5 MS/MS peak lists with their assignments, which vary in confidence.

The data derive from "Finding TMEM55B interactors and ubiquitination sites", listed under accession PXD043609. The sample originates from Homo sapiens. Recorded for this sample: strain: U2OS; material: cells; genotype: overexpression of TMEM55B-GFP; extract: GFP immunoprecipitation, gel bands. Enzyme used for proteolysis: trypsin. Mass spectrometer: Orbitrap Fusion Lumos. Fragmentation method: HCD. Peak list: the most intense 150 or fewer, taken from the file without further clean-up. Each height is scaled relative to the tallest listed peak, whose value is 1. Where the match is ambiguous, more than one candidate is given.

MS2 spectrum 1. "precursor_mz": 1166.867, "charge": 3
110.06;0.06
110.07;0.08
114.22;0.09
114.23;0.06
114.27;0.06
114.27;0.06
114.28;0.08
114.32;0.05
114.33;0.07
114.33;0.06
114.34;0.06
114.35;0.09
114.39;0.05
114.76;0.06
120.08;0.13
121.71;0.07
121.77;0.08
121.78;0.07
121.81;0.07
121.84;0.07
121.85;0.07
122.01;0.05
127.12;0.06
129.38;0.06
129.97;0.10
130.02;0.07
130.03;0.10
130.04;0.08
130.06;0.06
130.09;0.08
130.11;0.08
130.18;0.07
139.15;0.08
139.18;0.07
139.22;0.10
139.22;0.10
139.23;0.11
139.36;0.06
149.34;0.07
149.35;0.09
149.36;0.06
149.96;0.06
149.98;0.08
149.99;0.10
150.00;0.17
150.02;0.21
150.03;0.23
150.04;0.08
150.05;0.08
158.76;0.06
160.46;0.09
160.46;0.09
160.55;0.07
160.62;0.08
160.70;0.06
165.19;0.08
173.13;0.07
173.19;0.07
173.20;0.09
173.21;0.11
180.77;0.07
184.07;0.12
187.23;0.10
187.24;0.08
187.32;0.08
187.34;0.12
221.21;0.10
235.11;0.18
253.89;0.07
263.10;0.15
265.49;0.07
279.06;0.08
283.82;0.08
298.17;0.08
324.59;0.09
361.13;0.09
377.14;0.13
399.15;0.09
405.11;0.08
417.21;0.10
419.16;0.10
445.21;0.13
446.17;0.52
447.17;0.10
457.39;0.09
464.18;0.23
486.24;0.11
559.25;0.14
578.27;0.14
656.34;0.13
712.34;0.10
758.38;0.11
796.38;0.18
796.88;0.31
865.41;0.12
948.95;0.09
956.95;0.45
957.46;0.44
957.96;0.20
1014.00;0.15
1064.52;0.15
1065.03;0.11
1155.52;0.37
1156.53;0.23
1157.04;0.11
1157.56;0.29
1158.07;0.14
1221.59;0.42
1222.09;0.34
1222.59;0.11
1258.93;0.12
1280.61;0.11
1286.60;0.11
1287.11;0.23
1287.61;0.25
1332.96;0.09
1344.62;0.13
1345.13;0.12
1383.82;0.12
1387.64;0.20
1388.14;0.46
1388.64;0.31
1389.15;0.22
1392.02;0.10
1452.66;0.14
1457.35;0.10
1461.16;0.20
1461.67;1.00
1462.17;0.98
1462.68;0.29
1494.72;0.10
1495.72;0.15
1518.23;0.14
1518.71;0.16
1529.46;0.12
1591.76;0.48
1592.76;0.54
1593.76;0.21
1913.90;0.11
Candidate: unassigned

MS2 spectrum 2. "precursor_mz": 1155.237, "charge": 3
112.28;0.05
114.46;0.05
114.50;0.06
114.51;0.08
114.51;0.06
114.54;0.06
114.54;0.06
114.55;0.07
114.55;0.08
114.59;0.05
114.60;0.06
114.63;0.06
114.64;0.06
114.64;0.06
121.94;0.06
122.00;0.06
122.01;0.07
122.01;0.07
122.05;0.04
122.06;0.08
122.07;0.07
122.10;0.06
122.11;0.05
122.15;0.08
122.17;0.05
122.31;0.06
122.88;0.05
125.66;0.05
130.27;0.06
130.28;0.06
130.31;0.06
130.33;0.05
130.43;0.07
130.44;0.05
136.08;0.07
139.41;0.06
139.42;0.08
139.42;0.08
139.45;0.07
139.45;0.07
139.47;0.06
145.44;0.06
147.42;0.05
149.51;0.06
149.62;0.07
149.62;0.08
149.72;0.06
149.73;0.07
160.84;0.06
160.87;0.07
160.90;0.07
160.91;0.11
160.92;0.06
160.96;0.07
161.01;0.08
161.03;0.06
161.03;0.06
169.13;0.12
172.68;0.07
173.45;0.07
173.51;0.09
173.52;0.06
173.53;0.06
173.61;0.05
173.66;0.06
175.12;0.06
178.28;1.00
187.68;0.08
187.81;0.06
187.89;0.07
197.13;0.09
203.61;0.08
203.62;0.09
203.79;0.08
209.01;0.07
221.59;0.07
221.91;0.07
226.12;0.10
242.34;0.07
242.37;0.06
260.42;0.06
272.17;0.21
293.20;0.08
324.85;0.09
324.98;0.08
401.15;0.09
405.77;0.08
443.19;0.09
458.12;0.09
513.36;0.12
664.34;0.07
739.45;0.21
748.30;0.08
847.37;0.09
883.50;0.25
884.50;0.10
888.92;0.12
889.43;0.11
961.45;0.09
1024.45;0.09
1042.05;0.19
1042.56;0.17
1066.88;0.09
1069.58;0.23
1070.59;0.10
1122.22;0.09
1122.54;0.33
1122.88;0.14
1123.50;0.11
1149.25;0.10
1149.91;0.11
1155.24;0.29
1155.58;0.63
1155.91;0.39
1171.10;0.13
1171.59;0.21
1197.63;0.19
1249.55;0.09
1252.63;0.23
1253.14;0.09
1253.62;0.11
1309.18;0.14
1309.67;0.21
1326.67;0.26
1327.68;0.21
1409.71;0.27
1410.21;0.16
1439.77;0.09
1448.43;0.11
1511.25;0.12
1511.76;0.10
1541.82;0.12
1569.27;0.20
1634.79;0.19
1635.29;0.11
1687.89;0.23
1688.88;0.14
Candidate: VPMN[Deamidated]GFAELYGSNGPQLFTIEQWGSPEKLPR, probability 95%
Intensity explained: 39%; Cleavages seen: 17 of 30; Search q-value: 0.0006; Taxon: Homo sapiens; Order not fixed by the main ion series: M3-N4, G5-E8, G11-N13, G14-L17, F18-T19, G24-S25, P26-E27, K28-L29
Assigned peaks:
- 1155.58: precursor^3+i
- 1155.91: precursor^3+2i
- 1155.24: precursor^3
- 1326.67: y11
- 883.50: y8
- 1069.58: y9
- 1687.89: y14
- 1252.63: y22^2
- 272.17: y2
- 1309.67: y23^2+i
- 739.45: y6
- 1171.59: y21^2+i
- 1042.05: y18^2
- 1197.63: y10
- 1042.56: y18^2+i
- 1309.18: y23^2
- 1171.10: y21^2
- 1511.25: y27^2
- 169.13: a2
- 513.36: y4
- 1123.50: b10
- 884.50: y8+i
- 1511.76: y27^2+i
- 1070.59: y9+i
- 1149.25: precursor-H2O^3
- 1439.77: y12
- 1122.22: y30^3
- 1253.14: y22^2+i
- 847.37: b8
- 401.15: PMN[Deamidated]G internal
- 1249.55: b12-H2O
- 197.13: b2
- 443.19: b4
- 136.08: Imm-Y
- 175.12: y1

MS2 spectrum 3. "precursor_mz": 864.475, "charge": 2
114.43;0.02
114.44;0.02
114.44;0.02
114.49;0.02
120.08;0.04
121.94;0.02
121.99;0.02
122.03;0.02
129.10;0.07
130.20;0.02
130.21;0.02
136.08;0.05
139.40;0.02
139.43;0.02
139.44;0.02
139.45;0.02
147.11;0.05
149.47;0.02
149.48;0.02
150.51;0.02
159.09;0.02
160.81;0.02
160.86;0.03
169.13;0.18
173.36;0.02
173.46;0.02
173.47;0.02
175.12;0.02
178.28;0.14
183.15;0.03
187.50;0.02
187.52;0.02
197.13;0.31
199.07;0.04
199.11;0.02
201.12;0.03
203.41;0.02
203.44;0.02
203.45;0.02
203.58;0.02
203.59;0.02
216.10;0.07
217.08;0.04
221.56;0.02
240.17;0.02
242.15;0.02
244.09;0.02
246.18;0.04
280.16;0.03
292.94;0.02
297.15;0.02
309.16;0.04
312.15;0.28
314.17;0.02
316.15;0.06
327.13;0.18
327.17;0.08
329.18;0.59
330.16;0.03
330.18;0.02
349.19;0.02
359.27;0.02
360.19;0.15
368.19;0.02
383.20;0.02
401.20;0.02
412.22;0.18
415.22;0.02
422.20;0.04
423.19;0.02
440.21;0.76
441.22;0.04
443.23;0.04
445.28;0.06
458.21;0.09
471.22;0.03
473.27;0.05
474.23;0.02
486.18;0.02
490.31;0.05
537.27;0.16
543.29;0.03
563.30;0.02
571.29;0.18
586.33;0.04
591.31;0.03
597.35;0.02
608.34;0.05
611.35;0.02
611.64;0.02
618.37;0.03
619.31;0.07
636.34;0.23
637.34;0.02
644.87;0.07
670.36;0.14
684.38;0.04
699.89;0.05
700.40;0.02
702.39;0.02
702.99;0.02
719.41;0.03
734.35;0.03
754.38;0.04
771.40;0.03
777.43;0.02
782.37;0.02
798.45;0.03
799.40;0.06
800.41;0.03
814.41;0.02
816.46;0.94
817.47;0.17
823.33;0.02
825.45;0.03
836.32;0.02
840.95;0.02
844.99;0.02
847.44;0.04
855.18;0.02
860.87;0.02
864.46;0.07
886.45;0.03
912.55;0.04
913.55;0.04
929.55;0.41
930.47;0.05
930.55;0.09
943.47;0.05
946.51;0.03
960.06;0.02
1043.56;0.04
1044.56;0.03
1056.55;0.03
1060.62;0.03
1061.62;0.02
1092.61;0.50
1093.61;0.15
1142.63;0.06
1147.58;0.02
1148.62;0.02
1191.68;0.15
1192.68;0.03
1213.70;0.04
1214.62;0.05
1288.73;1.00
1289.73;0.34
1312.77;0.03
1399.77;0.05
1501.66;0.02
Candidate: [Delta:H(2)C(2)]-LGDQPVYLPTQMLVK, probability 90%
Intensity explained: 69%; Cleavages seen: 13 of 14; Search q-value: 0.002; Taxon: Homo sapiens; Order not fixed by the main ion series: L1-G2
Assigned peaks:
- 1288.73: y11
- 816.46: y7
- 440.21: b4
- 1092.61: y9
- 929.55: y8
- 1289.73: y11+i
- 197.13: b2
- 312.15: b3
- 636.34: b6
- 169.13: a2
- 571.29: PTQML internal
- 412.22: a4
- 817.47: y7+i
- 537.27: b5
- 360.19: PVY internal
- 1093.61: y9+i
- 1191.68: y10
- 670.36: PTQMLV internal
- 930.55: y8+i
- 458.21: PTQM internal
- 327.17: PTQ internal
- 216.10: DQ-CO internal
- 644.87: y11^2
- 619.31: b6-NH3
- 129.10: y1-H2O
- 799.40: b7
- 147.11: y1
- 1399.77: y12-NH3
- 473.27: y4-NH3
- 136.08: Imm-Y
- 490.31: y4
- 699.89: y12-H2O^2
- 608.34: a6
- 422.20: b4-H2O
- 246.18: y2
- 309.16: PTQ-H2O internal
- 441.22: b4+i
- 798.45: y7-H2O
- 771.40: a7
- 618.37: y5
- 1192.68: y10+i
- 800.41: b7+i
- 719.41: y6
- 359.27: y3
- 700.40: y12-H2O^2+i
- 423.19: b4-NH3
- 637.34: b6+i
- 199.11: PT internal
- 782.37: b7-NH3
- 244.09: DQ internal
- 702.39: y6-NH3

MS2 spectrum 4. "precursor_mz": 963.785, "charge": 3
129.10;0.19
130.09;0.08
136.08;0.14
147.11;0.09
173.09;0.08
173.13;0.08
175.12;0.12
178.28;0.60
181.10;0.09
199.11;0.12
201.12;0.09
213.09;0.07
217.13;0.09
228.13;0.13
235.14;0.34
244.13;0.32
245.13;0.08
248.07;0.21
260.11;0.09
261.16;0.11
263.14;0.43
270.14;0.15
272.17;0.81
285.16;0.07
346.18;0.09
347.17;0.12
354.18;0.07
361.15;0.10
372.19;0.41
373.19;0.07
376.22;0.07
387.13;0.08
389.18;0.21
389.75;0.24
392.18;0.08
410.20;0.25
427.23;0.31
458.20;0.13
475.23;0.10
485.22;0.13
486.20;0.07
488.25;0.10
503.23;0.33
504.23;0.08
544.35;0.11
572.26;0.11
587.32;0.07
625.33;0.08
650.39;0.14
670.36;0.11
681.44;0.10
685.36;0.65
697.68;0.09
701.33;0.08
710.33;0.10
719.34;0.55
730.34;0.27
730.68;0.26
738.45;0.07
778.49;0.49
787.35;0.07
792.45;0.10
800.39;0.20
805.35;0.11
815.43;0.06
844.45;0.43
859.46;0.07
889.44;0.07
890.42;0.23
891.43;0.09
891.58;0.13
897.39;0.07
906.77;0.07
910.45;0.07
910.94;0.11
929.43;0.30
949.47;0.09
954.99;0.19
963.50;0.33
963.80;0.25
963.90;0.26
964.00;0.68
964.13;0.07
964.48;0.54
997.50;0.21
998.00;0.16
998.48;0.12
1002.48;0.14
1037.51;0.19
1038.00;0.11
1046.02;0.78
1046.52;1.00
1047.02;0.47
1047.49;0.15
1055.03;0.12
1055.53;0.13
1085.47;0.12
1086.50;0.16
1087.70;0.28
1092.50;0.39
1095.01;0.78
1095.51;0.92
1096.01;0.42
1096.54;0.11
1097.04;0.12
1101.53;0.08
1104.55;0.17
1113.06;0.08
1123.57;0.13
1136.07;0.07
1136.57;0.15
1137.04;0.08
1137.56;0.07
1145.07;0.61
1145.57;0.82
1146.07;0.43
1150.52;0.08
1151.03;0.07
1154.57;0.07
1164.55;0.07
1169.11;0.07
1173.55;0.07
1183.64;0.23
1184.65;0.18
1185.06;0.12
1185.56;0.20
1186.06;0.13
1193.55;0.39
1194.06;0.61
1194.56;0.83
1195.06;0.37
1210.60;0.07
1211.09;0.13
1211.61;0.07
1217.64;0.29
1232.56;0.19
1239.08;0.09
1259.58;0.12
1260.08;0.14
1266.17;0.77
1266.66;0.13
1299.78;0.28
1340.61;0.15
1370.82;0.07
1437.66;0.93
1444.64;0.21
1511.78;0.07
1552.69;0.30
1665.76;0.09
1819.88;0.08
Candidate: SGVQMPTPPPSGYNAWDTLPSPRT[Phospho]PR, probability 50%; SGVQMPTPPPSGYNAWDTLPS[Phospho]PRTPR, probability 35%
Taxon: Homo sapiens
Assigned peaks, assuming the first:
- 1046.52: y19-H3PO4^2+i
- 1095.51: y19^2+i
- 1194.56: y21^2+i
- 1145.57: y21-H3PO4^2+i
- 272.17: y2
- 1046.02: y19-H3PO4^2
- 1095.01: y19^2
- 1194.06: y21^2
- 1145.07: y21-H3PO4^2
- 1047.02: y19-H3PO4^2+2i
- 1146.07: y21-H3PO4^2+2i
- 1096.01: y19^2+2i
- 372.19: b4
- 1195.06: y21^2+2i
- 503.23: b5
- 244.13: b3
- 730.34: y12-NH3^2
- 890.42: y7
- 997.50: y18-H3PO4^2
- 1185.56: y21-NH3^2
- 1104.55: y9
- 998.00: y18-H3PO4^2+i
- 1086.50: y19-NH3^2
- 1260.08: y22^2+i
- 136.08: Imm-Y
- 485.22: b5-H2O
- 458.20: QMPT internal
- 1186.06: y21-NH3^2+i
- 1185.06: y21-H2O^2
- 175.12: y1
- 1259.58: y22^2
- 1097.04: y20-H3PO4^2+i
- 1096.54: y20-H3PO4^2
- 792.45: y7-H3PO4
- 475.23: a5
- 891.43: y7+i
- 504.23: b5+i
- 245.13: b3+i
- 701.33: b7
- 285.16: GVQ internal
- 373.19: b4+i
- 354.18: b4-H2O
- 486.20: b5-NH3

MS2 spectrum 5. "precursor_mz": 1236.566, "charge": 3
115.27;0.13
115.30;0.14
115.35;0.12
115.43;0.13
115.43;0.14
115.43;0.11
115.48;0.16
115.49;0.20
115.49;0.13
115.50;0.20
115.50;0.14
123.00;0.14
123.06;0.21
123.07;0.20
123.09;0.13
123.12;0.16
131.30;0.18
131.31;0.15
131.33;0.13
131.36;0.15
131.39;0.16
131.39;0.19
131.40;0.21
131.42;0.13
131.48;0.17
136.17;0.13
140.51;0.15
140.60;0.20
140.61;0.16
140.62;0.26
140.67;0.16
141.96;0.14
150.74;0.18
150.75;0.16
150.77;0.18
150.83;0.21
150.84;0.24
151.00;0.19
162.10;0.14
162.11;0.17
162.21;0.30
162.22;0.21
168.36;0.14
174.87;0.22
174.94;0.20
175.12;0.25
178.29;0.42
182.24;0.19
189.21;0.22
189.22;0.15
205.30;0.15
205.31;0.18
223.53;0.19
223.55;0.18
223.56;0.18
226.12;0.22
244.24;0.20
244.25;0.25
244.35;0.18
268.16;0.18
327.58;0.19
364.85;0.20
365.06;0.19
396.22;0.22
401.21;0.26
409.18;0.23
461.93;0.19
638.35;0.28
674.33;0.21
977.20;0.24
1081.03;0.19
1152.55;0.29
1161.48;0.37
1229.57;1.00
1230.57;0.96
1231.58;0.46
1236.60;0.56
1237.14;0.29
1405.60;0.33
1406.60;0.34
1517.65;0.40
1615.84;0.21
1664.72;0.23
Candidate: FPEKDWEDNPFPQGIELFC[Carbamidomethyl]QPSGWQLC[Carbamidomethyl]PER at M+1, probability 90%
Intensity explained: 26%; Cleavages seen: 8 of 29; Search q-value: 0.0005; Taxon: Homo sapiens; Order not fixed by the main ion series: F1-N9, P10-F11, P12-L17, C19-Q20, P21-Q25, L26-C27, P28-E29
Assigned peaks:
- 1229.57: y10
- 1230.57: y10+i
- 1231.58: y10+2i
- 1517.65: y12
- 1161.48: b9
- 1406.60: b11+i
- 1405.60: b11
- 401.21: y3
- 175.12: y1
- 1664.72: y13
- 674.33: y5